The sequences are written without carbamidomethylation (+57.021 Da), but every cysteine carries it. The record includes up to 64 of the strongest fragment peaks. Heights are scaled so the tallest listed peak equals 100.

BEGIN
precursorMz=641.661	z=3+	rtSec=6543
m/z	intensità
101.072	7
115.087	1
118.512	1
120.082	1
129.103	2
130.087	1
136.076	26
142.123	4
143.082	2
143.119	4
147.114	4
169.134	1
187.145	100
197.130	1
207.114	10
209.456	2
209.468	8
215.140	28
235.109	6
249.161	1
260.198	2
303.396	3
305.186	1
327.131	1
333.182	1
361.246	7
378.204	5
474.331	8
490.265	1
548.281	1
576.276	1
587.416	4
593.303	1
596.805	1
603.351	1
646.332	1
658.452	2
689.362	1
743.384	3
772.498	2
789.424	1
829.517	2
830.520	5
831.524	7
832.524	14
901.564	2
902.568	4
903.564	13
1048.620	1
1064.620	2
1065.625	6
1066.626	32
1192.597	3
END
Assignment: AAVDAGFVPNDLQIGQTGK, carrying a sodium ion in place of a proton (+21.982 Da) at an undetermined site
Probability correct: 40%
Observed mass: 1921.961 Da
Assignments:
m/z 101.072: imm. Q
m/z 115.087: a2
m/z 120.082: imm. F
m/z 129.103: y1-H2O
m/z 130.087: y1-NH3
m/z 143.082: b2
m/z 147.114: y1
m/z 305.186: y3
m/z 490.265: y5
m/z 548.281: y10++
m/z 596.805: y11++
m/z 603.351: y6
m/z 646.332: y12++
m/z 1192.597: y11

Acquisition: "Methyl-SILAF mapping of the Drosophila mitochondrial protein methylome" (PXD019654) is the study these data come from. Sample organism: Drosophila melanogaster. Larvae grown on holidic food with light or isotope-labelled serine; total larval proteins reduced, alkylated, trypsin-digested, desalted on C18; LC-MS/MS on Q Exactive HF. Protease: trypsin. Fragmentation technique: HCD.